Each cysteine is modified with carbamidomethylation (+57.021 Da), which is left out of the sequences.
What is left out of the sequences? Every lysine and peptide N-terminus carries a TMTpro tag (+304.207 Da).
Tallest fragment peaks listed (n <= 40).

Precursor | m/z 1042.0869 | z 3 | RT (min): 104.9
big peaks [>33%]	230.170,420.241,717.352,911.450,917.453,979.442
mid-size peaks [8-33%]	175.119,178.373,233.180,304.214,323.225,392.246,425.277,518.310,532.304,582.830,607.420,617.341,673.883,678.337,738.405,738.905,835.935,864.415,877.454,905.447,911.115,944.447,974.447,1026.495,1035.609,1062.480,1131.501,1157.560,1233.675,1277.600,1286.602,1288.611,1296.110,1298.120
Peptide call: DSGNWDT(ph)S(ph)GS(ph)ELS(ph)EGELEKR 95%
Formula: C105[13C]14H192N28[15N]4O57P4 | Calculated mass: 3123.2411 Da | Intensity explained: 40% | Bond coverage: 9 of 19 | Protein's organism: Mus musculus | Precursor neutral mass: 3123.239 Da
Peak identities: 175.119 (y1), 304.214 (y2(2+)), 392.246 (a1), 420.241 (b1), 425.277 (y4(2+)), 518.310 (y6(2+)), 582.830 (y7(2+)), 607.420 (y2), 617.341 (y8-98(2+)), 673.883 (y9-98(2+)), 678.337 (b4), 738.405 (y10-98(2+)), 738.905 (y10-98(2+) iso1), 864.415 (b5), 979.442 (b6), 1035.609 (y6), 1062.480 (b7-98), 1233.675 (y8-98)

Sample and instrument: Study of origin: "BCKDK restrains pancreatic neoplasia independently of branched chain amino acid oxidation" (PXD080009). Material from Mus musculus was analysed. The sample: material: pancreas tissue; extract: phosphopeptide enrichment (Fe-NTA). Protease for the digest: trypsin. Acquired on Orbitrap Fusion Lumos with HCD.